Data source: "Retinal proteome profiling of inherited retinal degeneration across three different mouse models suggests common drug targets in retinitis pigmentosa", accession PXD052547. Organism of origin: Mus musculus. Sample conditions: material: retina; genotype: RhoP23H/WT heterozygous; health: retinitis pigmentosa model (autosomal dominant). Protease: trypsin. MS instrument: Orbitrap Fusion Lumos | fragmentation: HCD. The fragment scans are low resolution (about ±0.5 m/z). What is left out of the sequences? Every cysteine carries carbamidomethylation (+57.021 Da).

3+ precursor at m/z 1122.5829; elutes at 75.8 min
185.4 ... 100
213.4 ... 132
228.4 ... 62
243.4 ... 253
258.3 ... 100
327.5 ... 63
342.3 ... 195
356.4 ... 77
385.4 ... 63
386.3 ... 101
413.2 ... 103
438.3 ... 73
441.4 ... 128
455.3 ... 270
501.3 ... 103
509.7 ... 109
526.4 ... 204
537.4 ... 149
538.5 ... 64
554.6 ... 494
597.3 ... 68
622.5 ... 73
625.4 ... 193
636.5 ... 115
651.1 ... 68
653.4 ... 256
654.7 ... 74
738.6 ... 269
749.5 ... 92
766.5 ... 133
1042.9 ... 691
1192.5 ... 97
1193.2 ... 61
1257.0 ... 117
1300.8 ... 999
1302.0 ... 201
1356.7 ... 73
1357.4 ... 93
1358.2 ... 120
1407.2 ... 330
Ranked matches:
#1 VLNQVVLPGEELVLPDHEDVDGLGGAGEQPLR with an M+1 precursor (confidence 20%)
#2 VLNQVVLPGEELVLPDHEDVDGLGGAGEQ(+0.98)PLR (confidence 20%)
#3 VLNQVVLPGEELVLPDHEDVDGLGGAGEQPLR(+0.98) (confidence 10%)
#4 something else (confidence 50%)
What each peak is for the first candidate:
455.3: b4
738.6: a7
653.4: b6
526.4: a5
625.4: y5-17 or a6
537.4: b5-17
766.5: b7
636.5: b6-17
749.5: b7-17
1356.7: y26^2
438.3: b4-17
538.5: b5-17 13C
385.4: y3
228.4: b4^2